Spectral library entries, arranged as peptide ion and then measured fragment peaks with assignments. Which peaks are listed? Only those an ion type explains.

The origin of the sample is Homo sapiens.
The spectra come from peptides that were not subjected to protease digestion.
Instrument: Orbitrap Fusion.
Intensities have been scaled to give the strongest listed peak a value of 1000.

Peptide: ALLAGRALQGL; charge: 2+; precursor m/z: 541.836
```
"132.102","76" y1
"157.134","271" a2
"185.129","218" b2
"189.123","41" y2
"298.213","77" b3
"299.171","60" y3-H2O
"714.428","479" y7
"766.496","72" b8
"785.465","1000" y8
"894.554","109" b9
"898.549","886" y9
```
Certainty: very strong, 99%

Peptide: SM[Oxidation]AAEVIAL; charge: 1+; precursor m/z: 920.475
```
"235.075","892" b2
"306.111","892" b3
"371.194","502" int. AAEV
"377.149","1000" b4
"506.191","936" b5
"541.261","910" b6-CH4SO
"605.261","631" b6
```
Certainty: very strong, 99%